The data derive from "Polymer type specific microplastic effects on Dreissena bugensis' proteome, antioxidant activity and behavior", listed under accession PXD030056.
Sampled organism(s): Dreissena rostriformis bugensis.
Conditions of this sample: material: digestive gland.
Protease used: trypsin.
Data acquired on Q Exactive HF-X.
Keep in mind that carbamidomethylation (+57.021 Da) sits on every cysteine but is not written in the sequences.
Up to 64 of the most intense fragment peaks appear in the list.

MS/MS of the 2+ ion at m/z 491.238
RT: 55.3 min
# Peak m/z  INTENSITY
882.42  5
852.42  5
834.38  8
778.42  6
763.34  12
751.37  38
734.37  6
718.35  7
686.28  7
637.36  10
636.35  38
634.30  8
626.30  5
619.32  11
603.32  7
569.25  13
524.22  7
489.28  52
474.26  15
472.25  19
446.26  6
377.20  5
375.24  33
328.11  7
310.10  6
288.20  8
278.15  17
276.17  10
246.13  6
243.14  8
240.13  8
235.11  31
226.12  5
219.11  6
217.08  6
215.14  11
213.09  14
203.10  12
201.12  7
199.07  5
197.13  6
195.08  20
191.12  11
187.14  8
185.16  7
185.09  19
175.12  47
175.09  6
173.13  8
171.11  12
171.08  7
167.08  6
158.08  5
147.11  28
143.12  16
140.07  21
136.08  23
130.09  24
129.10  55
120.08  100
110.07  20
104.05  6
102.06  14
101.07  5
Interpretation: ETDFNSIR (near certain)
Calculated mass: 980.4563 Da; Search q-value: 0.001; Order taken from the database: none
Ions assigned:
102.06	a1
120.08	imm(F)
173.13	int SI-28
175.12	y1
199.07	int TD-18
201.12	int SI
203.10	a2
213.09	b2-18
217.08	int TD
288.20	y2
328.11	b3-18
375.24	y3
472.25	y4-17
489.28	y4
619.32	y5-17
636.35	y5
751.37	y6
852.42	y7